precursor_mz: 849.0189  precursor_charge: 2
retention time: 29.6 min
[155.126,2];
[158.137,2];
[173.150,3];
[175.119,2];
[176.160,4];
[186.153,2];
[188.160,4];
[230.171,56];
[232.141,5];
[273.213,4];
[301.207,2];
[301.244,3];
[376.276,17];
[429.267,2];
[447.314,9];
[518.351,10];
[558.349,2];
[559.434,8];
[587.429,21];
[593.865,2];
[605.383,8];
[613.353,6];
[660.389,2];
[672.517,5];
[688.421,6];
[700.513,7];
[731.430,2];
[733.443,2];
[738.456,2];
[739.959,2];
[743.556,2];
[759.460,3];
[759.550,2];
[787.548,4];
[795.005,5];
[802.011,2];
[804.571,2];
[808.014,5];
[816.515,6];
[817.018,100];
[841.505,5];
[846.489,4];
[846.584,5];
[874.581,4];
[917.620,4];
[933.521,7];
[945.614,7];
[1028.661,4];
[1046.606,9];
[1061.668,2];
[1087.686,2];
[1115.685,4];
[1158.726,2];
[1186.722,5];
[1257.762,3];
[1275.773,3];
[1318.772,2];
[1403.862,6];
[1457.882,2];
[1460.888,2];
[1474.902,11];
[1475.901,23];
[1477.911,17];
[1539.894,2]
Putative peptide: [TMT6plex]-K[TMT6plex]LSSAM[Oxidation]SAAK[TMT6plex] (prob. 99%)
PTMs: a TMT 6/10/11-plex tag on the N-terminus, a TMT 6/10/11-plex tag on K1, oxidation on M6 and a TMT 6/10/11-plex tag on K10
Elemental formula: C65[13C]12H136N15[15N]3O21S
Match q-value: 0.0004
Measured neutral mass: 1696.023 Da
Order not shown by the fragments: none
Labelled peaks:
[155.126,2] unassigned;
[158.137,2] unassigned;
[173.150,3] unassigned;
[175.119,2] unassigned;
[176.160,4] unassigned;
[186.153,2] unassigned;
[188.160,4] unassigned;
[230.171,56] tag ion;
[232.141,5] unassigned;
[273.213,4] unassigned;
[301.207,2] unassigned;
[301.244,3] unassigned;
[376.276,17] y1;
[429.267,2] unassigned;
[447.314,9] y2;
[518.351,10] y3;
[558.349,2] unassigned;
[559.434,8] a1;
[587.429,21] b1;
[593.865,2] unassigned;
[605.383,8] y4;
[613.353,6] unassigned;
[660.389,2] unassigned;
[672.517,5] a2;
[688.421,6] y5-CH4SO;
[700.513,7] b2;
[731.430,2] unassigned;
[733.443,2] unassigned;
[738.456,2] unassigned;
[739.959,2] unassigned;
[743.556,2] unassigned;
[759.460,3] y6-CH4SO;
[759.550,2] a3;
[787.548,4] b3;
[795.005,5] unassigned;
[802.011,2] unassigned;
[804.571,2] unassigned;
[808.014,5] unassigned;
[816.515,6] unassigned;
[817.018,100] p-CH4SO++;
[841.505,5] unassigned;
[846.489,4] y7-CH4SO;
[846.584,5] a4;
[874.581,4] b4;
[917.620,4] a5;
[933.521,7] y8-CH4SO;
[945.614,7] b5;
[1028.661,4] unassigned;
[1046.606,9] y9-CH4SO;
[1061.668,2] unassigned;
[1087.686,2] unassigned;
[1115.685,4] b7-CH4SO;
[1158.726,2] unassigned;
[1186.722,5] b8-CH4SO;
[1257.762,3] b9-CH4SO;
[1275.773,3] unassigned;
[1318.772,2] unassigned;
[1403.862,6] unassigned;
[1457.882,2] unassigned;
[1460.888,2] unassigned;
[1474.902,11] unassigned;
[1475.901,23] unassigned;
[1477.911,17] unassigned;
[1539.894,2] unassigned

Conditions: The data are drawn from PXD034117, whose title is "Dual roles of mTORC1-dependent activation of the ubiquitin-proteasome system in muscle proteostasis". organism=Mus musculus. Experimental condition: material: skeletal muscle. Peptides were produced with trypsin as the protease. Spectra were acquired on Q Exactive HF.